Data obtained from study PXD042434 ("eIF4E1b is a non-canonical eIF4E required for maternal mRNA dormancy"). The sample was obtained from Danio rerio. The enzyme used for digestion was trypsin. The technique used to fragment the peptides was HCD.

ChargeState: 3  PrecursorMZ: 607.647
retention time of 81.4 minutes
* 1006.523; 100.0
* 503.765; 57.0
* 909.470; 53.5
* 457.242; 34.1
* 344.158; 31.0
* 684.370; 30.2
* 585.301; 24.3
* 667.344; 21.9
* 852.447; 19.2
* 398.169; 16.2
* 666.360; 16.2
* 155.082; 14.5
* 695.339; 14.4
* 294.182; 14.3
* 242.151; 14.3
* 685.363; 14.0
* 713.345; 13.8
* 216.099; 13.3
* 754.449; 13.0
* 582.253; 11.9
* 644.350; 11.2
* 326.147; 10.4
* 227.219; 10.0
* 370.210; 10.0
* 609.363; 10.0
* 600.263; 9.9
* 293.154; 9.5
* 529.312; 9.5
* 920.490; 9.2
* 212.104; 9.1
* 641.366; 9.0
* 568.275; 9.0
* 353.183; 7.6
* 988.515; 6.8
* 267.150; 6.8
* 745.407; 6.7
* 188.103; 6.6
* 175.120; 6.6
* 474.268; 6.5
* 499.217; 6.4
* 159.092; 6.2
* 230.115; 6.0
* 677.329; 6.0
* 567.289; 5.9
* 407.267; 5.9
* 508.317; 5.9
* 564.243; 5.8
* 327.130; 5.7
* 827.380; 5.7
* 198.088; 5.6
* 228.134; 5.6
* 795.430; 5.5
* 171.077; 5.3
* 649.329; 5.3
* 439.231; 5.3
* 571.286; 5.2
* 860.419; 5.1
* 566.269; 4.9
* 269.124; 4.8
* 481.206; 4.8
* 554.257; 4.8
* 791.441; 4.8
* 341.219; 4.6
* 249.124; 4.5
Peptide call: NTQIQVMPGGGETTLFK
Posterior probability: 0.99
Mods: none | Elemental formula: C79H129N21O26S | Calculated monoisotopic mass: 1819.9138 Da | Share of listed intensity explained: 71% | Source protein: Macrophage-capping protein (scinla, A0JMJ1) | Position in protein: 318-334 | Measured neutral mass: 1819.919 Da | Order not shown by the fragments: N1-T2, G11-E12, F16-K17
Fragment assignments: {"y10": 1006.523, "y10^2": 503.765, "y9": 909.470, "b4": 457.242, "b3": 344.158, "b6": 684.370, "b5": 585.301, "b6-17": 667.344, "y8": 852.447, "internal PGGGE": 398.169, "b6-18": 666.360, "internal PG": 155.082, "y2": 294.182, "internal QI": 242.151, "b2": 216.099, "b3-18": 326.147, "internal QIQ": 370.210, "y5": 609.363, "internal PGG": 212.104, "b5-17": 568.275, "y10-18": 988.515, "a2": 188.103, "internal PGGGET": 499.217, "internal TQ": 230.115, "b5-18": 567.289, "y3": 407.267, "y4": 508.317, "b3-17": 327.130, "b2-18": 198.088, "internal QV": 228.134, "y7": 795.430, "b4-18": 439.231, "internal PGGG": 269.124, "internal IQV": 341.219}